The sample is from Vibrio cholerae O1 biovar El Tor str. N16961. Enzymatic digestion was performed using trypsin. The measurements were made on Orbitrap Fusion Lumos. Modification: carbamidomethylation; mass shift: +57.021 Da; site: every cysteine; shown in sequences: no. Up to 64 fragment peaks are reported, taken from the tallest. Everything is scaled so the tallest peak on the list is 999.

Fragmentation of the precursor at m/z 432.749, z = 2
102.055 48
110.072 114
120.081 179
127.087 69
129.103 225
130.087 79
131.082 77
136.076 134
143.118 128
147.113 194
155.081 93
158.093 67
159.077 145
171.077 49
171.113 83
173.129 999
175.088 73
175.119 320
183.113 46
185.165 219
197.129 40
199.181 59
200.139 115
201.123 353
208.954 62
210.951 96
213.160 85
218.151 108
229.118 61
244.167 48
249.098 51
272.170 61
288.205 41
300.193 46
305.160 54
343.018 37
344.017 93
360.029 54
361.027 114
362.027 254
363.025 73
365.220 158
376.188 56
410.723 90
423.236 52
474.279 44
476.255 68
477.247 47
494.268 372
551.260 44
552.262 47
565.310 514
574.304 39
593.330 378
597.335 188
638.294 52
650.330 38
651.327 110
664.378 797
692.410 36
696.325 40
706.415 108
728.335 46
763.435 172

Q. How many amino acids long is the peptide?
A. Residues: 8.

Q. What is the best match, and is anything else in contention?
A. SIVAATFR (0.99)

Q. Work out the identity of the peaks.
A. 120.081: imm F | 143.118: internal VA-CO | 158.093: y1-NH3 | 171.113: internal VA | 173.129: a2 | 175.119: y1 | 183.113: b2-H2O | 185.165: internal IV-CO | 201.123: b2 | 213.160: internal IV | 300.193: b3 | 305.160: y2-NH3 | 423.236: y3 | 477.247: y4-NH3 | 494.268: y4 | 565.310: y5 | 664.378: y6

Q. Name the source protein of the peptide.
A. CbbY family protein (VC_A0798, Q9KLE8), residues 79 to 86.

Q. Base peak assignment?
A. The peak at m/z 173.129 comes from a2, that is, the first 2 residues (SI), charge 1+, minus CO.

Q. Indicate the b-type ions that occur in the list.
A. b2 and b3.

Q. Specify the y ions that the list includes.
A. y1, y3, y4, y5 and y6.